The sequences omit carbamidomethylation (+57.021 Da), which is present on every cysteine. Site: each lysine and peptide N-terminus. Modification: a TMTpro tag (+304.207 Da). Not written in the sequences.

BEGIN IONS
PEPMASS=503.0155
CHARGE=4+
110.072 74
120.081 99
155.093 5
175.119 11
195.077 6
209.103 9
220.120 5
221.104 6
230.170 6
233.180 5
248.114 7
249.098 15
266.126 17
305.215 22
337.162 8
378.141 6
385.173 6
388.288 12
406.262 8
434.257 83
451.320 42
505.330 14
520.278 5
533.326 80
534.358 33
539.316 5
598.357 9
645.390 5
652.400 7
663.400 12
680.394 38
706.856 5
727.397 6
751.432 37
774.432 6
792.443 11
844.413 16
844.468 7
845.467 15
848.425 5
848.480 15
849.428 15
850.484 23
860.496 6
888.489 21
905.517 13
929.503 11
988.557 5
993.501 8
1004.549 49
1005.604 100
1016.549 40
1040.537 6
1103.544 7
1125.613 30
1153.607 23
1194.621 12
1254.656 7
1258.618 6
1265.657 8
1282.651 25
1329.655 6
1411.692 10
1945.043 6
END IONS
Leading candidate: EVFAHQHEEM(+15.99)K, 0.99
PTMs: oxidation on M10
Calculated mass: 2008.0333 Da
Error: -0.2 ppm
Backbone bonds with an ion: 10 of 10
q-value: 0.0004
Source protein: Malic enzyme (ME1, A0A9F2KUI1)
Species: Python bivittatus
Neutral mass: 2008.033 Da
Order not fixed by the main ion series: none
Labelled peaks:
120.081  immonium F
434.257  b1
533.326  b2
110.072  immonium H
451.320  y1
1016.549  b6
680.394  b3
751.432  b4
534.358  y2-CH4SO
1125.613  a7
1282.651  b8
1153.607  b7
305.215  cleaved tag
888.489  b5
266.126  internal HQ
505.330  a2
663.400  y3-CH4SO
1194.621  y7-CH4SO
929.503  y5-CH4SO
792.443  y4-CH4SO
1411.692  b9
598.357  y2
209.103  internal AH
337.162  internal AHQ
1265.657  y8-CH4SO
993.501  y5
406.262  a1
1103.544  y6-H2O
652.400  a3
1254.656  a8
860.496  a5
1258.618  y7
1329.655  y8
727.397  y3
988.557  a6

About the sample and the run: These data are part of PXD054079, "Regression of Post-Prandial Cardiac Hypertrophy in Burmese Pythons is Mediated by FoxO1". Sample from Python bivittatus. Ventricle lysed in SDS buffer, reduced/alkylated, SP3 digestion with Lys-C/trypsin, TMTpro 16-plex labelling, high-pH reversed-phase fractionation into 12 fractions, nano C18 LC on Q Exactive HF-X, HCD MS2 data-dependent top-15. Sample conditions: material: heart ventricle tissue; mixed: pooled feeding timepoints (TMT multiplex). Cleaved with trypsin. For these measurements the instrument was Q Exactive HF-X. Fragments with a clear isotope pattern were recalculated as singly charged ions.